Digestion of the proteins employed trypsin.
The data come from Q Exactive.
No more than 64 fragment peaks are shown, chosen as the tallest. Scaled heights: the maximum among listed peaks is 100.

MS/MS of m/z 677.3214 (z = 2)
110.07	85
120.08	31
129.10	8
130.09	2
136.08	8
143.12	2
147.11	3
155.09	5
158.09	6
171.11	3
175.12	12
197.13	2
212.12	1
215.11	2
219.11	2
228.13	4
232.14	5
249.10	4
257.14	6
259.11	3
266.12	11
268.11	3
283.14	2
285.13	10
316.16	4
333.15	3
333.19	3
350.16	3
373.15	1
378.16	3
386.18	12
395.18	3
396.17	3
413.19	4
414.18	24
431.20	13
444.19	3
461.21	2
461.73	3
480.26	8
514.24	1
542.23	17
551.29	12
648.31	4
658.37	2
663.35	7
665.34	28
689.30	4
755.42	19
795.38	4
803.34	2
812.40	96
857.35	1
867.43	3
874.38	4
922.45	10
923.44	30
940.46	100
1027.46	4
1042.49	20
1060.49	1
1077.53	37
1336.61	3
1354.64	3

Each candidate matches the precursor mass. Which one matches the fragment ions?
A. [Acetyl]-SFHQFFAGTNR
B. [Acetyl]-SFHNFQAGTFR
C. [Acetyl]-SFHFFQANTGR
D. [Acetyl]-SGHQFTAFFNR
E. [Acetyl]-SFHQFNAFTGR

E, sequence [Acetyl]-SFHQFNAFTGR.

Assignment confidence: 99%
Fragment matches: {"110.07": "immonium H", "120.08": "immonium F", "158.09": "y1-NH3", "175.12": "y1", "215.11": "y2-NH3", "219.11": "int AF", "232.14": "y2", "257.14": "int FH-CO", "259.11": "b2-H2O", "266.12": "int HQ", "285.13": "int FH", "316.16": "y3-NH3", "333.15": "int FNA", "333.19": "y3", "386.18": "a3", "396.17": "b3-H2O", "413.19": "int FHQ", "414.18": "b3", "461.21": "int QFNA", "461.73": "y8-H2O++", "480.26": "y4", "514.24": "a4", "542.23": "b4", "551.29": "y5", "648.31": "y6-NH3", "665.34": "y6", "689.30": "b5", "795.38": "y7-NH3", "803.34": "b6", "812.40": "y7", "874.38": "b7", "922.45": "y8-H2O", "923.44": "y8-NH3", "940.46": "y8", "1060.49": "y9-NH3", "1077.53": "y9"}